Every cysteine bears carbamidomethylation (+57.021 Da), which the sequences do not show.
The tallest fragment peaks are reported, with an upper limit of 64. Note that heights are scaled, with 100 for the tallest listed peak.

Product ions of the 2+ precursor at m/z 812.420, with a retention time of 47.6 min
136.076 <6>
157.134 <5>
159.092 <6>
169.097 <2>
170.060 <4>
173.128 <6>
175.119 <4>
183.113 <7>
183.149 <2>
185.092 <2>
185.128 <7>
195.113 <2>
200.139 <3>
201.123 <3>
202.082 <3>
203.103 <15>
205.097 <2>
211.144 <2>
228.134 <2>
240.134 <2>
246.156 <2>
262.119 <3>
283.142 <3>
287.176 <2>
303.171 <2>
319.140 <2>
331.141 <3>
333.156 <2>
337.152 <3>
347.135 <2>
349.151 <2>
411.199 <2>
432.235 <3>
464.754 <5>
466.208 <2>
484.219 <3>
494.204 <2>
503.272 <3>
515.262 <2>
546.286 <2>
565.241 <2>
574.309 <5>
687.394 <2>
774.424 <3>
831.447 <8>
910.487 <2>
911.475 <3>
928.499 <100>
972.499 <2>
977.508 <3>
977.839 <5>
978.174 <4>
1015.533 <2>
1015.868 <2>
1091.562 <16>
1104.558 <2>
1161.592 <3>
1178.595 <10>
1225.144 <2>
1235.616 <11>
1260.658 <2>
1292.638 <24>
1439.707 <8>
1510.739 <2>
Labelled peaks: [(175.119, "y1 +R"), (246.156, "y2 +A"), (432.235, "y3 +W"), (503.272, "y4 +A"), (574.309, "y5 +A"), (687.394, "y6 +L"), (774.424, "y7 +S"), (831.447, "y8 +G"), (928.499, "y9 +P"), (464.754, "y9++"), (1091.562, "y10 +Y"), (546.286, "y10++"), (1178.595, "y11 +S"), (1235.616, "y12 +G"), (1292.638, "y13 +G"), (1439.707, "y14 +F"), (1510.739, "y15 +A"), (185.128, "b2 +IA"), (910.487, "y9-H2O"), (911.475, "y9-NH3"), (515.262, "b6-H2O"), (157.134, "a2"), (173.128, "SL-CO internal"), (183.113, "SL-H2O internal"), (201.123, "SL internal"), (202.082, "GGS internal"), (205.097, "FG internal"), (262.119, "FGG internal"), (333.156, "AFGG internal"), (349.151, "FGGS internal"), (136.076, "imm(Y)"), (159.092, "imm(W)")]
Match: IAFGGSYPGSLAAWAR, probability 99%
Modifications: none
Chemical formula: C76H110N20O20
Monoisotopic mass: 1622.8205 Da
Explained intensity: 74%
Source protein: Serine protease K12H4.7 (Dmel\CG9953, Q9VS02)
Protein's organism: Drosophila melanogaster
Observed mass: 1622.825 Da
Termini: one end was not made by the enzyme
Order not shown by the fragments: none

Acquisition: Sample: Drosophila melanogaster. Sample details: material: ovary; genotype: transgenic Zucchini-TurboID; treatment: bait: Zucchini-TurboID; extract: streptavidin-enriched biotinylated peptides. The digesting enzyme was trypsin. Instrument = Orbitrap Eclipse; fragmentation = HCD.